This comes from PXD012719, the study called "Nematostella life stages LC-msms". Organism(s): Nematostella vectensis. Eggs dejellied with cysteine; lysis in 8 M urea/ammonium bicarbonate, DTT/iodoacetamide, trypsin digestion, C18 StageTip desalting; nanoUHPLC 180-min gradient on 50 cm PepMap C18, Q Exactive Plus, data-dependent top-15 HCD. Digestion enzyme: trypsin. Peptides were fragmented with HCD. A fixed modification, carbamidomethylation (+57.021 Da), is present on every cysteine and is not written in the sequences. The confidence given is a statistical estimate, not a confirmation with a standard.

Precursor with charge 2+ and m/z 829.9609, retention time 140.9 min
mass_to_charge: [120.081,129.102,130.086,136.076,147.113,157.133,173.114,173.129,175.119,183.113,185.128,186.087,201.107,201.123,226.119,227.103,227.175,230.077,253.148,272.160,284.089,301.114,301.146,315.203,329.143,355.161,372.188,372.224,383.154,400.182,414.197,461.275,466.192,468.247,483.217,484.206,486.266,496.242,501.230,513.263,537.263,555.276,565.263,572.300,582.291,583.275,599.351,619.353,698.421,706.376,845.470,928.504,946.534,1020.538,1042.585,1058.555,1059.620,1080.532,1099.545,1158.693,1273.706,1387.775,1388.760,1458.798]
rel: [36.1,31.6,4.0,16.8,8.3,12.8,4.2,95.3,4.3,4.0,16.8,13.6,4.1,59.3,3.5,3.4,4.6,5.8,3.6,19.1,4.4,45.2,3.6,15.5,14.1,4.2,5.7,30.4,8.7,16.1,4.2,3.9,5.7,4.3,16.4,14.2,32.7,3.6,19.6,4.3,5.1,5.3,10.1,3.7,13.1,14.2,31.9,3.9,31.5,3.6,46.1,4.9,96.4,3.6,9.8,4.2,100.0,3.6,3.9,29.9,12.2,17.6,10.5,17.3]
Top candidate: SIANDVITFVLNGPAK
Assignment confidence: near certain, 99%
Calculated monoisotopic mass: 1657.9039 Da
Error: +2.0 ppm
Bonds covered: 12 of 15
Observed mass: 1657.907 Da
Residues whose order the peaks leave open: S1-I2, T8-F9, P14-A15
Interpreted peaks: Imm-F at 120.08 | y1-H2O at 129.10 | y1-NH3 at 130.09 | y1 at 147.11 | IA-CO internal at 157.13 | a2 at 173.13 | b2-H2O at 183.11 | IA internal at 185.13 | AN internal at 186.09 | b2 at 201.12 | GPA internal at 226.12 | ND internal at 230.08 | b3 at 272.16 | AND internal at 301.11 | y3 at 315.20 | NDV internal at 329.14 | y4 at 372.22 | ANDV internal at 400.18 | IAND internal at 414.20 | VITF internal at 461.28 | b5-H2O at 483.22 | b5-NH3 at 484.21 | y5 at 486.27 | b5 at 501.23 | b6-H2O at 582.29 | b6-NH3 at 583.28 | y6 at 599.35 | y7 at 698.42 | y9 at 946.53 | y10-NH3 at 1042.59 | y10 at 1059.62 | y11 at 1158.69 | y12 at 1273.71 | y14 at 1458.80